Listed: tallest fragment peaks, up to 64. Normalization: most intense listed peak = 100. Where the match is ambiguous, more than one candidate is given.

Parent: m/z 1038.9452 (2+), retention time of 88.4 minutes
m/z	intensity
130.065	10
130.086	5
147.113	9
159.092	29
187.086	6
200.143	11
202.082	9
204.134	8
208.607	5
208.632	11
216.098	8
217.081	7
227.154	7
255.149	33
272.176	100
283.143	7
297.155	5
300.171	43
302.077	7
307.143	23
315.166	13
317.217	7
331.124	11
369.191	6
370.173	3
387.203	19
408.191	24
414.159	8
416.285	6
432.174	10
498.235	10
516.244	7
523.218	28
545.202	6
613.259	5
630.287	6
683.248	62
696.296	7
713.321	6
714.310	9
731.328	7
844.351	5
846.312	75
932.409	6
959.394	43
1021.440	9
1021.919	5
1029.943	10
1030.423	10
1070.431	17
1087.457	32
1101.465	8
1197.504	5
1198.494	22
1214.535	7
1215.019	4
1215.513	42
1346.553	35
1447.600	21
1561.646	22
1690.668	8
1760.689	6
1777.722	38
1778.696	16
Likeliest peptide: WLSENTMQQLYC[Carbamidomethyl]DTC[Carbamidomethyl]K
Confidence: very high, 99%
Modified residues: carbamidomethylation on C12 and carbamidomethylation on C15
Mass error: +0.4 ppm
Intensity explained: 78%
Cleavages seen: 14 of 15
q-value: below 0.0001
Stretches of unproven order: W1-L2
Assigned peaks:
130.065	10	?
130.086	5	y1-NH3
147.113	9	y1
159.092	29	W immonium
187.086	6	?
200.143	11	?
202.082	9	?
204.134	8	?
208.607	5	?
208.632	11	?
216.098	8	internal-NT
217.081	7	internal-SE
227.154	7	?
255.149	33	?
272.176	100	a2
283.143	7	?
297.155	5	?
300.171	43	b2
302.077	7	?
307.143	23	y2
315.166	13	?
317.217	7	?
331.124	11	internal-SEN
369.191	6	b3-H2O
370.173	3	?
387.203	19	b3
408.191	24	y3
414.159	8	?
416.285	6	?
432.174	10	internal-SENT
498.235	10	b4-H2O
516.244	7	b4
523.218	28	y4
545.202	6	?
613.259	5	b5-NH3
630.287	6	b5
683.248	62	y5
696.296	7	?
713.321	6	b6-H2O
714.310	9	b6-NH3
731.328	7	b6
844.351	5	?
846.312	75	y6
932.409	6	?
959.394	43	y7
1021.440	9	?
1021.919	5	?
1029.943	10	precursor-H2O^2
1030.423	10	precursor-NH3^2
1070.431	17	y8-NH3
1087.457	32	y8
1101.465	8	b9-NH3
1197.504	5	y9-H2O
1198.494	22	y9-NH3
1214.535	7	?
1215.019	4	?
1215.513	42	y9
1346.553	35	y10
1447.600	21	y11
1561.646	22	y12
1690.668	8	?
1760.689	6	y14-NH3
1777.722	38	y14
1778.696	16	?

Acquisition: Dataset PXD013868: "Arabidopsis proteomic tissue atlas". Species sampled: Arabidopsis thaliana. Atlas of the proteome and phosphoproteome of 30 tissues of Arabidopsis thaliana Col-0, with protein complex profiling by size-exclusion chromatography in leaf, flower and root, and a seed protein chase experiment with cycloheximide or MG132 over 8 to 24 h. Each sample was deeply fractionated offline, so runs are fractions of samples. Experimental condition: strain: Columbia-0; genotype: wild type. Digestion of the proteins employed trypsin. Fragmentation: HCD; instrument: Q Exactive HF.